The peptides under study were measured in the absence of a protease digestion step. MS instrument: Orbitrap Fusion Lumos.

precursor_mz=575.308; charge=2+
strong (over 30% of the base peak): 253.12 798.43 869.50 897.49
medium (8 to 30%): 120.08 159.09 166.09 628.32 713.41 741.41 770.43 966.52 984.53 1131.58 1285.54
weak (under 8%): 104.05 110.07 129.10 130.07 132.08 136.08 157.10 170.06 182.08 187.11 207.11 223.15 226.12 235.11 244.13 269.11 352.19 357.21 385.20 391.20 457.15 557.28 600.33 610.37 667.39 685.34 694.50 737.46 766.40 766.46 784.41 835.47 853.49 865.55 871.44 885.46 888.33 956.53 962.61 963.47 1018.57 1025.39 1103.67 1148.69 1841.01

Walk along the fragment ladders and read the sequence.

The precursor at m/z 575.308, charge 2+, has a neutral mass of 1148.601 Da.

y ladder, read from the C-terminal end, beginning with water plus a proton (19.018):
y1 166.09: +147.07 = F
y2 253.12: +87.03 = S
y3 352.19: +99.07 = V
y(n) 1018.57: +666.38 = unidentified residues
Taking the last y ion from MH+ leaves 131.04 = M

b ions, from the N-terminus, starting at a proton (1.007):
b(n) 385.20: +384.19 = unidentified residues
b(n) 557.28: +172.08 = a gap that may be A + T (this step gives no order)
b(n) 628.32: +71.04 = A
b(n) 741.41: +113.09 = L/I
b(n) 798.43: +57.02 = G
b(n) 897.49: +99.06 = V
b(n) 984.53: +87.04 = S
Step from the last b ion to MH+ less water: 147.07 = F

Given the precursor mass, the b ion at 385.20 and the y ion at 1018.57 break bonds that are 253.15 apart: a gap that may be P + R (this step gives no order)

Partial sequence: M(253.15 Da)(172.08 Da)ALGVSF. Any L could be I.

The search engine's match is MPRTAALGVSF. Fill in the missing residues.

PR weighs 253.154, for the gap of 253.15.
TA weighs 172.085, for the gap of 172.08.
Whole peptide: calculated 1148.601 Da, measured 1148.601.

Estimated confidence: firm
Assignments:
104.05	immonium M
120.08	immonium F
129.10	internal GV-CO
157.10	internal GV
166.09	y1
187.11	internal VS
226.12	internal TAA-H2O
235.11	y2-H2O
244.13	internal TAA
253.12	y2
352.19	y3
357.21	a3
385.20	b3
391.20	y4-H2O
557.28	b5
600.33	a6
610.37	internal PRTAAL
628.32	b6
713.41	a7
741.41	b7
770.43	a8
798.43	b8
869.50	a9
897.49	b9
956.53	a10
966.52	b10-H2O
984.53	b10
1018.57	y10